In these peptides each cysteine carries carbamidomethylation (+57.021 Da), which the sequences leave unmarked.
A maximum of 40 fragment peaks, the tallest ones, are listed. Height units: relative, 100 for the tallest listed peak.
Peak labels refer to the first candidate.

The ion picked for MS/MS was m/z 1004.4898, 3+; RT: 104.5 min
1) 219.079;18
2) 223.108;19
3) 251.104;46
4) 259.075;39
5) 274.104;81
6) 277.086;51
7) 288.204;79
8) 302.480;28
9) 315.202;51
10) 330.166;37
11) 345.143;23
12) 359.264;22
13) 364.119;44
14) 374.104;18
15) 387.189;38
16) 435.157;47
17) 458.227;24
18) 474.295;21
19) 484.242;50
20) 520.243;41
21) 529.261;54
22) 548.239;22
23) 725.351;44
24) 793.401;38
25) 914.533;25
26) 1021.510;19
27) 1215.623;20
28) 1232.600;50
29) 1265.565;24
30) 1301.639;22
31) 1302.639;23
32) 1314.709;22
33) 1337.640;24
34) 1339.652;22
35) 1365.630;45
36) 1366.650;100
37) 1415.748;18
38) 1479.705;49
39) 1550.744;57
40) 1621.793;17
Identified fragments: 330.166 b_3, 359.264 y_3, 474.295 y_4, 484.242 b_5-64, 520.243 a_5, 548.239 b_5, 1232.600 y_22(2+)
Best match: LSEM(+15.99)APPSSIQDAWSSTLRDYADDLVK
How sure: 60%

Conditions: Sample from Microbacterium sp. Sample details: strain: HG3. The peptides come from proteins digested with trypsin. Instrument = Q Exactive HF.